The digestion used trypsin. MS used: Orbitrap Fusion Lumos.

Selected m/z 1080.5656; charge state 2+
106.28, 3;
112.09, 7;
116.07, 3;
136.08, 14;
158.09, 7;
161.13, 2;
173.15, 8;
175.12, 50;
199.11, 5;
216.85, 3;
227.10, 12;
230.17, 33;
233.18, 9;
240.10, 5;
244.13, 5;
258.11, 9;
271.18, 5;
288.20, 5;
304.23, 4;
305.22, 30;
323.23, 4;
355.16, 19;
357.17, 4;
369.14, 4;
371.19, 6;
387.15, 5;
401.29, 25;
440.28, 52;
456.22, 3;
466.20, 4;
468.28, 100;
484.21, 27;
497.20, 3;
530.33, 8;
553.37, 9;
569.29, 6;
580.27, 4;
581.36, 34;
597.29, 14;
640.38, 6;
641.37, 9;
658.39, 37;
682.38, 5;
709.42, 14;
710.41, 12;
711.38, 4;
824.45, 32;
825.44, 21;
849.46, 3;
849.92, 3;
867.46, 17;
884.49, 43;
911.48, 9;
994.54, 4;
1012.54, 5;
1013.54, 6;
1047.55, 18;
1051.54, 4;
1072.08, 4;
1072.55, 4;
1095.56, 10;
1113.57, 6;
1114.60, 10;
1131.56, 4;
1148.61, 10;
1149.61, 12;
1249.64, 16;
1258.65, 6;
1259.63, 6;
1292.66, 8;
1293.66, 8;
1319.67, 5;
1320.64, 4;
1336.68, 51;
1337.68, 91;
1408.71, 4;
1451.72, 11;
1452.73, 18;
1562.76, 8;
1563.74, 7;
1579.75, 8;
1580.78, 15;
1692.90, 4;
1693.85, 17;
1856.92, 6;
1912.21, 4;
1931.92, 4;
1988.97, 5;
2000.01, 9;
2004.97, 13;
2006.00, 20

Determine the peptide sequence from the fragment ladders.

The neutral mass is 2159.117 Da for the 2+ precursor at m/z 1080.5656.

The y series goes from the C-terminus, and its starting value is water plus a proton (19.018):
y1 175.12: +156.10 = R
y2 288.20: +113.08 = L/I
y3 401.29: +113.09 = L/I
y4 530.33: +129.04 = E
y5 658.39: +128.06 = Q
y7 884.49: +226.10 = possibly E + P
y8 1047.55: +163.06 = Y
y9 1148.61: +101.06 = T
y10 1249.64: +101.03 = T
y11 1336.68: +87.04 = S
y12 1451.72: +115.04 = D
MH+ minus the last y ion: 708.40 = a stretch that the mass alone does not identify

b series, read from the N-terminus, starting from a proton (1.007):
b1 468.28: +467.27 = Y with the terminal +304.21
b2 581.36: +113.08 = L/I
b3 709.42: +128.06 = Q
b4 824.45: +115.03 = D
b5 911.48: +87.03 = S
b6 1012.54: +101.06 = T
b7 1113.57: +101.03 = T

Together the steps give (tmtpro)-YLQDSTTY[226.10]QELLR, with each open stretch written as its mass. Each L may be isoleucine.

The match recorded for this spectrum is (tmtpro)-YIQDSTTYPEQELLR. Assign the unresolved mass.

226.10 = PE (calculated 226.095)
Whole peptide: calculated 2159.107 Da, measured 2159.117.

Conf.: 99%
Annotation: immonium R-NH3 112.09 | immonium Y 136.08 | y1-NH3 158.09 | y1 175.12 | internal PE-CO 199.11 | internal PE 227.10 | internal EQ-H2O 240.10 | internal EQ 258.11 | y2-NH3 271.18 | y2 288.20 | intact tag 305.22 | internal PEQ 355.16 | internal EQE-H2O 369.14 | internal QEL 371.19 | internal EQE 387.15 | y3 401.29 | a1 440.28 | b1 468.28 | internal PEQE 484.21 | y4 530.33 | a2 553.37 | b2 581.36 | internal PEQEL 597.29 | y5-H2O 640.38 | y5-NH3 641.37 | y5 658.39 | b3 709.42 | b4 824.45 | y7-NH3 867.46 | y7 884.49 | b5 911.48 | b6-H2O 994.54 | b6 1012.54 | b6+i 1013.54 | y8 1047.55 | b7-H2O 1095.56 | b7 1113.57 | y9-NH3 1131.56 | y9 1148.61 | y9+i 1149.61 | y10 1249.64 | b8-H2O 1258.65 | b8-NH3 1259.63 | y11-NH3 1319.67 | y11 1336.68 | y12 1451.72 | y12+i 1452.73 | y13-NH3 1562.76 | y13 1579.75